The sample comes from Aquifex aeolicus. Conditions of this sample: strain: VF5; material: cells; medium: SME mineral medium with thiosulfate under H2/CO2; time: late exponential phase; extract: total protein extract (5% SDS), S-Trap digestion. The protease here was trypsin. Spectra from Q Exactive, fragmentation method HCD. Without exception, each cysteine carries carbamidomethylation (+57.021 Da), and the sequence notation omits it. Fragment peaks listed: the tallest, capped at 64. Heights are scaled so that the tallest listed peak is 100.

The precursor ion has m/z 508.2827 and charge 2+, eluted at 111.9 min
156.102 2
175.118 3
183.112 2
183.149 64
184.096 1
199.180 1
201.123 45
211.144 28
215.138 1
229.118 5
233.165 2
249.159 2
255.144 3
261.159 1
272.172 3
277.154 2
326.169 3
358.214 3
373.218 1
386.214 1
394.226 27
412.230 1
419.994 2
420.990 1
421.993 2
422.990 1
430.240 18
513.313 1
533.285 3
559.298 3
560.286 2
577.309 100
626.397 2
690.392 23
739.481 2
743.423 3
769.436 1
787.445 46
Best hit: DIPIFGTPR
Est. probability: 99%
Molecular formula: C47H74N12O13 | Theoretical neutral mass: 1014.5498 Da | Matched intensity: 93% | Backbone bonds with an ion: 7 of 8 | Organism: Aquifex aeolicus
Assignments: 175.12 y1 | 183.15 IP-CO internal | 201.12 a2 | 211.14 IP internal | 229.12 b2 | 233.17 IF-CO internal | 255.14 y2-NH3 | 261.16 IF internal | 272.17 y2 | 326.17 b3 | 358.21 PIF internal | 373.22 y3 | 394.23 y7^2 | 412.23 y4-H2O | 430.24 y4 | 559.30 y5-H2O | 560.29 y5-NH3 | 577.31 y5 | 690.39 y6 | 769.44 y7-H2O | 787.45 y7